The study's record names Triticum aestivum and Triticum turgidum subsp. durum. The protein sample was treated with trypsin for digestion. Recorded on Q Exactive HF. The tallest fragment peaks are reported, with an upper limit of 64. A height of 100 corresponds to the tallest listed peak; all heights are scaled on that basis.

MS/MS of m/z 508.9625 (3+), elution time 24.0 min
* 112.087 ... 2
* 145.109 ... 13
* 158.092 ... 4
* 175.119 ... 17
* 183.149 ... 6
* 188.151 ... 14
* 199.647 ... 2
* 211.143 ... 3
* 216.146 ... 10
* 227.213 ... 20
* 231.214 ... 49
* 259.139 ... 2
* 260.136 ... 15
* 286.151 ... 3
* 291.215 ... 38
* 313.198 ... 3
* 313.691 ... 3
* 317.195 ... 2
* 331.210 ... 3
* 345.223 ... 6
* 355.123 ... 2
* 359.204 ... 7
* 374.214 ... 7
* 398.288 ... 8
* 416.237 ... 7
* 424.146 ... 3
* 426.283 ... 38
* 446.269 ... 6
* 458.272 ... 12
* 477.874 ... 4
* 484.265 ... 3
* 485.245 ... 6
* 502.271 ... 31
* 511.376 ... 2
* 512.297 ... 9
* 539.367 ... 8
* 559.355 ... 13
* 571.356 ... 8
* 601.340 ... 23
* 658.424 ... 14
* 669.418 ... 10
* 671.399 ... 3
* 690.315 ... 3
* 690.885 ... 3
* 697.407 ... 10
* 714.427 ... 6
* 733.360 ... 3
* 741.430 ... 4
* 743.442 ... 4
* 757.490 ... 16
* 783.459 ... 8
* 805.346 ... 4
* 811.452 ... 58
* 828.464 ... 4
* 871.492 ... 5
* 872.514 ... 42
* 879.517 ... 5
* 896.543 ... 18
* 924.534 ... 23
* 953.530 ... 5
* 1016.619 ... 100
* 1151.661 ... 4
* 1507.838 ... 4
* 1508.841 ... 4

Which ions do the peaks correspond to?
175.119 y1+, 374.214 y3+, 502.271 y4+, 601.340 y5+, 714.427 y6+, 828.464 y7+, 260.136 b1+, 416.237 b2+, 313.691 b4++, 697.407 b5+, 811.452 b6+, 924.534 b7+, 1151.661 b9+, 158.092 y1-NH3+, 286.151 y2-NH3+, 485.245 y4-NH3+, 669.418 a5+, 783.459 a6+, 896.543 a7+, 112.087 immonium R-NH3, 145.109 intact tag

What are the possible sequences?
{"(itraq4)-DRLPANLVQAQR": "99%"}
Probable co-eluting peptide: (itraq4)-DVVIVATR [z=2] - 359.204 b2+, 446.269 y4+, 458.272 b3+, 559.355 y5+, 571.356 b4+, 658.424 y6+, 757.490 y7+